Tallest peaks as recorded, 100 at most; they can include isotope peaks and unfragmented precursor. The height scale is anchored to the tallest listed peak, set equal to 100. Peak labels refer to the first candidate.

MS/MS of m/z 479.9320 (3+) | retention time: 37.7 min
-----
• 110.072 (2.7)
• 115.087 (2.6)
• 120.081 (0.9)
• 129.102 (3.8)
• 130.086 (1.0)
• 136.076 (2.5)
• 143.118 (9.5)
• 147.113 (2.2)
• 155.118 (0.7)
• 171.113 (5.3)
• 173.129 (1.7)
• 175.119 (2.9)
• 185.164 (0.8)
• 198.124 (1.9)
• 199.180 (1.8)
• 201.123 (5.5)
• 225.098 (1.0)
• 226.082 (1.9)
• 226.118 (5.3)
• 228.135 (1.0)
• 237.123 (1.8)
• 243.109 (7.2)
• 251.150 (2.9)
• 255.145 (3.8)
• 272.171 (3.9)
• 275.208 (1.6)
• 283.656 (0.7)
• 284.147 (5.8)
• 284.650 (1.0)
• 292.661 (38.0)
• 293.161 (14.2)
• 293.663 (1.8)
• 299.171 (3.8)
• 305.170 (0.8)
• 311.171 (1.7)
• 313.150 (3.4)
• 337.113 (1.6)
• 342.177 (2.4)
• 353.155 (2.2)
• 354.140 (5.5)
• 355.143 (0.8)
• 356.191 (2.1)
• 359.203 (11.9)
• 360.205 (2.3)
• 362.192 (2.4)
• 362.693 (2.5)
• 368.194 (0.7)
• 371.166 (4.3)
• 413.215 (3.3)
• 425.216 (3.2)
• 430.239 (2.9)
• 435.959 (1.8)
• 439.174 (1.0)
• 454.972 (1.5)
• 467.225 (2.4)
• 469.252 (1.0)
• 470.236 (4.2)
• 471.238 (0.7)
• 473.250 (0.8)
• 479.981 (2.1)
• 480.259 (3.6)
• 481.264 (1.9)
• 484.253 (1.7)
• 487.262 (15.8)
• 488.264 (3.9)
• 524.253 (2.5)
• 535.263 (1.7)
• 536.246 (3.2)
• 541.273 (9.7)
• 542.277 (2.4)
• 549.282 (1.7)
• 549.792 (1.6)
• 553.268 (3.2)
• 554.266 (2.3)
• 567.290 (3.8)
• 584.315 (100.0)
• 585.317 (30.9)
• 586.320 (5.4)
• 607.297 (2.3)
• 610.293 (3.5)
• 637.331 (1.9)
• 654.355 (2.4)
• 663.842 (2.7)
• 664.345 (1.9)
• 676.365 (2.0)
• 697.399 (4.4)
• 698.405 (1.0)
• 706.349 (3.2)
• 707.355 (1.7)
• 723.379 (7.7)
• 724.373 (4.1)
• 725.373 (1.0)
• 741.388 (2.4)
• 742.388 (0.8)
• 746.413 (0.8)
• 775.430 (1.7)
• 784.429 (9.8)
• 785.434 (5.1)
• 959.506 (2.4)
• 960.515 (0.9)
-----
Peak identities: 175.119: y1 +R | 272.171: y2 +P | 359.203: y3 +S | 487.262: y4 +Q | 584.315: y5 +P | 292.661: y5++ | 697.399: y6 +I | 784.429: y7 +S | 171.113: b2 +AV | 299.171: b3 +Q | 413.215: b4 +N | 541.273: b5 +Q | 654.355: b6 +L | 741.388: b7 +S | 255.145: y2-NH3 | 342.177: y3-NH3 | 469.252: y4-H2O | 470.236: y4-NH3 | 567.290: y5-NH3 | 283.656: y5-H2O++ | 284.147: y5-NH3++ | 637.331: b6-NH3 | 723.379: b7-H2O | 143.118: a2 | 173.129: internal LS-CO | 198.124: internal PQ-CO | 201.123: internal LS | 226.118: internal PQ | 228.135: internal VQ | 243.109: internal QN | 313.150: internal PQS | 356.191: internal NQL | 371.166: internal QNQ | 484.253: internal QNQL | 284.650: y5-NH3++ isotope | 293.161: y5++ isotope | 293.663: y5++ 2nd isotope | 360.205: y3 isotope | 471.238: y4-NH3 isotope | 488.264: y4 isotope | 542.277: b5 isotope | 585.317: y5 isotope | 586.320: y5 2nd isotope | 698.405: y6 isotope | 742.388: b7 isotope | 785.434: y7 isotope
Potential peptides:
1. AVQNQLSIPQSPR | near certain, 99%
Elemental formula: C61H104N20O20 | Explained intensity: 76% | Bond coverage: 11 of 12 | Protein's organism: Homo sapiens | Residues the ladder does not order: A1-V2

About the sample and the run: The biological material was derived from Homo sapiens. Fragmentation was carried out by HCD.